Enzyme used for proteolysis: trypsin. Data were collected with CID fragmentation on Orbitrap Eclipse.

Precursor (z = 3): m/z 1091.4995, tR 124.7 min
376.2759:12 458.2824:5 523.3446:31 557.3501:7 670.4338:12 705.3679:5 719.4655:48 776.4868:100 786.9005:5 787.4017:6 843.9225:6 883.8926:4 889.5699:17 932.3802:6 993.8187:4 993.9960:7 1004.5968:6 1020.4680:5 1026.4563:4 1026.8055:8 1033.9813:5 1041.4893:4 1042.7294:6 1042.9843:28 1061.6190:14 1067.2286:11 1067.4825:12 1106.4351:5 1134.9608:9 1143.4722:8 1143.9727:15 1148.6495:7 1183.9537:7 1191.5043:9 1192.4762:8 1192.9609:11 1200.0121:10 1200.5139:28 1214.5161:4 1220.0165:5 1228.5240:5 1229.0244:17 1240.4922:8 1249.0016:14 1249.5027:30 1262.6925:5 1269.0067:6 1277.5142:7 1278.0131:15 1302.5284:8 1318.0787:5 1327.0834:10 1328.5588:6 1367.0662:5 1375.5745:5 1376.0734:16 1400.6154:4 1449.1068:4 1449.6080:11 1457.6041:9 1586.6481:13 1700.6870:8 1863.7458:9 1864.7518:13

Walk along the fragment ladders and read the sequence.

Converting the precursor at m/z 1091.4995 (3+) to neutral mass gives 3271.477 Da.

y ladder from the C-terminus, baseline water + proton = 19.018:
y1 376.2759: +357.2581 = K(+229.16)
y2 523.3446: +147.0687 = F
y4 719.4655: +196.1209 = a gap that may be P + V (this step gives no order)
y5 776.4868: +57.0213 = G
y6 889.5699: +113.0831 = L/I
y7 1004.5968: +115.0269 = D
y8 1061.6190: +57.0222 = G
y9 1148.6495: +87.0305 = S
y10 1262.6925: +114.0430 = N
Spacing between the final y ion and MH+: 2009.79 = a gap, left open

In the b series, reading runs from the N-terminus and begins at a proton (1.007):
b2 458.2824: +457.2751 = a gap that may be D + L/I, or E + V, or M + P, after taking off the terminal +229.16 (this step gives no order)
b3 557.3501: +99.0677 = V
b4 670.4338: +113.0837 = L/I
b ion 1214.5161: +544.0823 = a gap, left open
b ion 1328.5588: +114.0427 = N
b ion 1457.6041: +129.0453 = E
b ion 1586.6481: +129.0440 = E
b ion 1700.6870: +114.0389 = N
b ion 1863.7458: +163.0588 = Y

The complement of y 1262.6925 lies 147.05 from b 1863.7458: M(+15.99)

What the steps support is [457.2751 Da]VL[544.0823 Da]NEENYM[Oxidation]NSGDLG[196.1209 Da]FK[TMT6plex]; they leave the rest open. L is written for L/I.

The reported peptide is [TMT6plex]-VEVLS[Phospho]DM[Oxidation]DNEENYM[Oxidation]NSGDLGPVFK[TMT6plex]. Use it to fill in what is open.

[TMT6plex]-VE accounts for the 457.2751 gap (calc. 457.274).
S[Phospho]DM[Oxidation]D accounts for the 544.0823 gap (calc. 544.088).
PV accounts for the 196.1209 gap (calc. 196.121).
Its calculated mass is 3271.471 Da, and the precursor gives 3271.477.

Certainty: confident
Ions assigned:
776.4868 y5
719.4655 y4
523.3446 y2
889.5699 y6
1061.6190 y8
1864.7518 b13 iso1
1586.6481 b11
376.2759 y1
670.4338 b4
1457.6041 b10
1863.7458 b13
1700.6870 b12
1148.6495 y9
557.3501 b3
1328.5588 b9
843.9225 y13 2+
787.4017 y12 2+ iso1
1004.5968 y7
1262.6925 y10
705.3679 y11 2+
786.9005 y12 2+
458.2824 b2
1214.5161 b8